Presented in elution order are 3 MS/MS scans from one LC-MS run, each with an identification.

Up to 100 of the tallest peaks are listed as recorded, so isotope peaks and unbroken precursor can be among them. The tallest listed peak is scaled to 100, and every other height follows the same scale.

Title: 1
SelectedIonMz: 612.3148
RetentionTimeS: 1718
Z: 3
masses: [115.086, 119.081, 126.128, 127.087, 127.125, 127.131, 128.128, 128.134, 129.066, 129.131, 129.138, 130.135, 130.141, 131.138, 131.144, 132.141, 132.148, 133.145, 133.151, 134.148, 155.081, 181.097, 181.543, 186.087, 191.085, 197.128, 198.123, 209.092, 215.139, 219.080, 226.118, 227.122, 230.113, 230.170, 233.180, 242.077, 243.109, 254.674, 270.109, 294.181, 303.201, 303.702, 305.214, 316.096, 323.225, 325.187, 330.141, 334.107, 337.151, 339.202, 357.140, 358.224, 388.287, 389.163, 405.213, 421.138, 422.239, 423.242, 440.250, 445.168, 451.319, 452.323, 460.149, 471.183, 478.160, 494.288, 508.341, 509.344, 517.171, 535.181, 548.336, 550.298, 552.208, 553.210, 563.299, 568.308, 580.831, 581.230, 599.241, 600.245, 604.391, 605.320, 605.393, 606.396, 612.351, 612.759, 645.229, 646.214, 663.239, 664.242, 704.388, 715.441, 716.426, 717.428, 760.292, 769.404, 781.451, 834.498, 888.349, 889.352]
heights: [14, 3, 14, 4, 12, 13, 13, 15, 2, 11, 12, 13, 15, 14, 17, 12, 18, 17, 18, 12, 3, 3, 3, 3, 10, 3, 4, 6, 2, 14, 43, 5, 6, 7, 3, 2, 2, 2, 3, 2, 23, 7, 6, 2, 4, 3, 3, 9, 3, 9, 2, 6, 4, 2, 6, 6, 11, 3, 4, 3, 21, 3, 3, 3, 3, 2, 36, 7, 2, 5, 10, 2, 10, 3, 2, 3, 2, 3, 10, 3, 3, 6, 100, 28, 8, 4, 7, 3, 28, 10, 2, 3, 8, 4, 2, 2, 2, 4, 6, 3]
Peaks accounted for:
| m/z | ion |
|---|---|
| 451.319 | y1 |
| 508.341 | y2 |
| 254.674 | y2++ |
| 605.393 | y3 |
| 303.201 | y3++ |
| 834.498 | y5 |
| 563.299 | y14+++ |
| 219.080 | b2 |
| 334.107 | b3 |
| 421.138 | b4 |
| 478.160 | b5 |
| 535.181 | b6 |
| 663.239 | b7 |
| 760.292 | b8 |
| 888.349 | b9 |
| 715.441 | y4-H2O |
| 716.426 | y4-NH3 |
| 155.081 | b2-CH4SO |
| 270.109 | b3-CH4SO |
| 316.096 | b3-H2O |
| 357.140 | b4-CH4SO |
| 460.149 | b5-H2O |
| 471.183 | b6-CH4SO |
| 517.171 | b6-H2O |
| 599.241 | b7-CH4SO |
| 645.229 | b7-H2O |
| 646.214 | b7-NH3 |
| 191.085 | a2 |
| 186.087 | internal-GQ |
| 197.128 | internal-LT-H2O |
| 198.123 | internal-QP-CO |
| 215.139 | internal-LT |
| 226.118 | internal-QP |
| 230.113 | internal-TQ |
| 243.109 | internal-GGQ |
| 330.141 | internal-SGGQ |
| 339.202 | internal-PQL |
| 440.250 | internal-PQLT |
| 568.308 | internal-PQLTQ |
| 305.214 | whole tag |
| 126.128 | tag reporter |
| 127.125 | tag reporter |
| 127.131 | tag reporter |
| 128.128 | tag reporter |
| 128.134 | tag reporter |
| 129.131 | tag reporter |
| 129.138 | tag reporter |
| 130.135 | tag reporter |
| 130.141 | tag reporter |
| 131.138 | tag reporter |
| 131.144 | tag reporter |
| 132.141 | tag reporter |
| 132.148 | tag reporter |
| 133.145 | tag reporter |
| 133.151 | tag reporter |
| 134.148 | tag reporter |
| 227.122 | internal-QP M+1 |
| 303.702 | y3++ M+1 |
| 452.323 | y1 M+1 |
| 509.344 | y2 M+1 |
| 600.245 | b7-CH4SO M+1 |
| 606.396 | y3 M+1 |
| 664.242 | b7 M+1 |
| 717.428 | y4-NH3 M+1 |
| 889.352 | b9 M+1 |
Leading candidate: M(ox)ADSGGQPQLTQPGK(tmtpro)
Probability correct: 0.99
Elemental formula: C70[13C]7H128N20[15N]2O27S
Mass error: +0.6 ppm
Cleavages seen: 13 of 14
Protein: Protein NDRG2 (Ndrg2, Q9QYG0)
Protein positions: 288-302
Organism: Mus musculus

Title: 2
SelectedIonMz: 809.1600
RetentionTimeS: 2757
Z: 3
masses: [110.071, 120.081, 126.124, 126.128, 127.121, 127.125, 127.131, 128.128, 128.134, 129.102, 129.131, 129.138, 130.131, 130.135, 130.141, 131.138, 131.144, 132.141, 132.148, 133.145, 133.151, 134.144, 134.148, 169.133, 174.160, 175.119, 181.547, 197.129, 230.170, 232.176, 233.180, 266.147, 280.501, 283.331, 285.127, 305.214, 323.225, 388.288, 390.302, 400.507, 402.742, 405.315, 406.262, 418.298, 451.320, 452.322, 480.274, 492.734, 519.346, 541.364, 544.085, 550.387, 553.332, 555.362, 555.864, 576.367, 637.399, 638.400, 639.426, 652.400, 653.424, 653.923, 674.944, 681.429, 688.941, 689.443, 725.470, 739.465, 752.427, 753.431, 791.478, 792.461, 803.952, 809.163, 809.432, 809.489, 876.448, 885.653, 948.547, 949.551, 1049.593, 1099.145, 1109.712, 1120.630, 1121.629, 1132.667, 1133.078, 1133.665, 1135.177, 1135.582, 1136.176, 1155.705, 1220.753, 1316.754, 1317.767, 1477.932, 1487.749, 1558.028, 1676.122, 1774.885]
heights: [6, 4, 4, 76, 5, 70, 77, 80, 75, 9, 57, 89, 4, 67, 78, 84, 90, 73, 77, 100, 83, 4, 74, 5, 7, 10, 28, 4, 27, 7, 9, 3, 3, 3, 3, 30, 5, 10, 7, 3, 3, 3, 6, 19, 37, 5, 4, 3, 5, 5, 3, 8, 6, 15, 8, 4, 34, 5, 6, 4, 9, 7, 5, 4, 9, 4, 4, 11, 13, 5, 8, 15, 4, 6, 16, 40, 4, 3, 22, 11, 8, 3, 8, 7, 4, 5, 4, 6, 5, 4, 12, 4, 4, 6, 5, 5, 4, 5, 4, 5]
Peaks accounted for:
| m/z | ion |
|---|---|
| 451.320 | y1 |
| 637.399 | y2 |
| 752.427 | y3 |
| 948.547 | y5 |
| 1049.593 | y6 |
| 1120.630 | y7 |
| 1316.754 | y9 |
| 418.298 | b1 |
| 519.346 | b2 |
| 576.367 | b3 |
| 1109.712 | b5 |
| 555.362 | b5++ |
| 653.424 | b7++ |
| 688.941 | b8++ |
| 1477.932 | b9 |
| 739.465 | b9++ |
| 390.302 | a1 |
| 809.163 | p+++ |
| 305.214 | whole tag |
| 126.124 | tag reporter |
| 126.128 | tag reporter |
| 127.121 | tag reporter |
| 127.125 | tag reporter |
| 127.131 | tag reporter |
| 128.128 | tag reporter |
| 128.134 | tag reporter |
| 129.131 | tag reporter |
| 129.138 | tag reporter |
| 130.131 | tag reporter |
| 130.135 | tag reporter |
| 130.141 | tag reporter |
| 131.138 | tag reporter |
| 131.144 | tag reporter |
| 132.141 | tag reporter |
| 132.148 | tag reporter |
| 133.145 | tag reporter |
| 133.151 | tag reporter |
| 134.144 | tag reporter |
| 134.148 | tag reporter |
| 452.322 | y1 M+1 |
| 555.864 | b5++ M+1 |
| 638.400 | y2 M+1 |
| 653.923 | b7++ M+1 |
| 689.443 | b8++ M+1 |
| 753.431 | y3 M+1 |
| 949.551 | y5 M+1 |
| 1121.629 | y7 M+1 |
| 1317.767 | y9 M+1 |
Leading candidate: (tmtpro)-LTGTK(tmtpro)PVATPVDWK(tmtpro)
Probability correct: 0.99
Elemental formula: C94[13C]21H188N20[15N]6O29
Mass error: +0.8 ppm
Cleavages seen: 10 of 13
Protein: Peroxiredoxin-6 (Prdx6, O08709)
Protein positions: 169-182
Organism: Mus musculus

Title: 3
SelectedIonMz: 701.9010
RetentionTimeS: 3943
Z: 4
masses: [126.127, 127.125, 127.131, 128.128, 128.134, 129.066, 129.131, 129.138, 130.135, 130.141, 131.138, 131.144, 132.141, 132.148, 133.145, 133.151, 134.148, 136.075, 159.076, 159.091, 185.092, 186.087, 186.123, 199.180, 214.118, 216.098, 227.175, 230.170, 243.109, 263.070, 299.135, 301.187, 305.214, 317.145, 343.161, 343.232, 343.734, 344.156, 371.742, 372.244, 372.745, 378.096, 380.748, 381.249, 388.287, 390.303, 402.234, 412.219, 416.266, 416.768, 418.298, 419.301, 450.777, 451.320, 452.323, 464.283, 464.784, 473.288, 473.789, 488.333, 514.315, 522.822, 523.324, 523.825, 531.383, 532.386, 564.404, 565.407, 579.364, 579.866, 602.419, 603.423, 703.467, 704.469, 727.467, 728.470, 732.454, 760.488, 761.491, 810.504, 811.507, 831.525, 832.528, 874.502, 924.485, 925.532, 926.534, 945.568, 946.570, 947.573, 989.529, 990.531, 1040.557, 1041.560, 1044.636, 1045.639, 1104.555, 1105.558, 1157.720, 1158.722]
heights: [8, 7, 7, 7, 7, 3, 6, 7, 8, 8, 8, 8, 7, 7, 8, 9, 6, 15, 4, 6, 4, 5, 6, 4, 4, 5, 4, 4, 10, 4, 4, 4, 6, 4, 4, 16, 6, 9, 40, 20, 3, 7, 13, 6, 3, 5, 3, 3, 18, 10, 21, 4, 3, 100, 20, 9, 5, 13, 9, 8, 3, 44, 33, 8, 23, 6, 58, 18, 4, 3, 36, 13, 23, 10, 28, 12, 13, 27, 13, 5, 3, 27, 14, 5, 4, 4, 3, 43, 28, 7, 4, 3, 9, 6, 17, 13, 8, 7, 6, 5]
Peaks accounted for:
| m/z | ion |
|---|---|
| 451.320 | y1 |
| 564.404 | y2 |
| 727.467 | y3 |
| 874.502 | y4 |
| 989.529 | y5 |
| 1104.555 | y6 |
| 418.298 | b1 |
| 531.383 | b2 |
| 602.419 | b3 |
| 760.488 | b5 |
| 831.525 | b6 |
| 945.568 | b7 |
| 1044.636 | b8 |
| 1157.720 | b9 |
| 810.504 | y4-CH4SO |
| 925.532 | y5-CH4SO |
| 1040.557 | y6-CH4SO |
| 390.303 | a1 |
| 129.066 | internal-GA |
| 159.076 | internal-TG |
| 186.087 | internal-AN |
| 186.123 | internal-NV-CO |
| 199.180 | internal-IL-CO |
| 214.118 | internal-NV |
| 216.098 | internal-TGG |
| 227.175 | internal-IL |
| 243.109 | internal-GAN |
| 263.070 | internal-DM(ox) |
| 317.145 | internal-TTGG |
| 343.161 | internal-GGID |
| 344.156 | internal-TGAN |
| 378.096 | internal-DDM(ox) |
| 136.075 | immonium Y |
| 305.214 | whole tag |
| 126.127 | tag reporter |
| 127.125 | tag reporter |
| 127.131 | tag reporter |
| 128.128 | tag reporter |
| 128.134 | tag reporter |
| 129.131 | tag reporter |
| 129.138 | tag reporter |
| 130.135 | tag reporter |
| 130.141 | tag reporter |
| 131.138 | tag reporter |
| 131.144 | tag reporter |
| 132.141 | tag reporter |
| 132.148 | tag reporter |
| 133.145 | tag reporter |
| 133.151 | tag reporter |
| 134.148 | tag reporter |
| 419.301 | b1 M+1 |
| 452.323 | y1 M+1 |
| 532.386 | b2 M+1 |
| 565.407 | y2 M+1 |
| 603.423 | b3 M+1 |
| 728.470 | y3 M+1 |
| 761.491 | b5 M+1 |
| 811.507 | y4-CH4SO M+1 |
| 832.528 | b6 M+1 |
| 926.534 | y5-CH4SO M+1 |
| 946.570 | b7 M+1 |
| 947.573 | b7 M+2 |
| 990.531 | y5 M+1 |
| 1041.560 | y6-CH4SO M+1 |
| 1045.639 | b8 M+1 |
| 1105.558 | y6 M+1 |
| 1158.722 | b9 M+1 |
Leading candidate: (tmtpro)-ILATGANVILTTGGIDDM(ox)YLK(tmtpro) with an M+1 precursor
Probability correct: 0.99
Elemental formula: C113[13C]14H213N25[15N]4O38S
Cleavages seen: 14 of 20

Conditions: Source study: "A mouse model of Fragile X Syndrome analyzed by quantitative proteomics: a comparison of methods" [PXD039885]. organism=Mus musculus. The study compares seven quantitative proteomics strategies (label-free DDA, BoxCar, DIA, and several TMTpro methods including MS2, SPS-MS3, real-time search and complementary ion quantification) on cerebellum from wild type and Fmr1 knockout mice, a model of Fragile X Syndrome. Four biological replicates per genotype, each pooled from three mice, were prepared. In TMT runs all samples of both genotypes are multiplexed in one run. Sample details: material: cerebellum; tmt mix: wild type and Fmr1 knockout. Proteolysis was carried out with trypsin. The fragmentation method was HCD, and the measurements were made on Orbitrap Eclipse.